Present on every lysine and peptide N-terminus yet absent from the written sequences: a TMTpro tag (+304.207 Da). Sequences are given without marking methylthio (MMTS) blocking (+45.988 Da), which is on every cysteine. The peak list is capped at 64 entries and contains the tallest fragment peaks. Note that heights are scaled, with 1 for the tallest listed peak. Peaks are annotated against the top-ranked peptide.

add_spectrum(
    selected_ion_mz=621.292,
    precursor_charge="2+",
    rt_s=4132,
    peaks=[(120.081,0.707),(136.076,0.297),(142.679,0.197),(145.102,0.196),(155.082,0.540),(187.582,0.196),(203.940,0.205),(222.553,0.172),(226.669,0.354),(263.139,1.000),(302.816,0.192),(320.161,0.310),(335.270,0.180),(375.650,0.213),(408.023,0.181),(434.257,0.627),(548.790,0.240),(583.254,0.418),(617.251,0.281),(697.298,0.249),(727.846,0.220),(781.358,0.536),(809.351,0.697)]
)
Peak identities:
m/z 263.14: y(2)
m/z 320.16: y(3)
m/z 434.26: b(1)
m/z 583.25: b(2)
m/z 809.35: b(4)
m/z 781.36: a(4)
m/z 155.08: int. GP
m/z 120.08: immonium F
Peptide: ECPEIGPF (prob. 99%)
Modifications: only the fixed ones
Calculated mass: 1240.5793 Da
Matched intensity: 59%
Protein: Biorientation of chromosomes in cell division protein 1-like 1 (BOD1L1, Q8NFC6)
Specificity: one end was not made by the enzyme

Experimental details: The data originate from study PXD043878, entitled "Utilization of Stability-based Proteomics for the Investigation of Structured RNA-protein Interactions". Organism(s): Homo sapiens. Sample conditions: strain: LNCaP; material: nuclear lysate. Proteins were cut into peptides with trypsin. The fragmentation method was HCD, and the measurements were made on Orbitrap Exploris 480.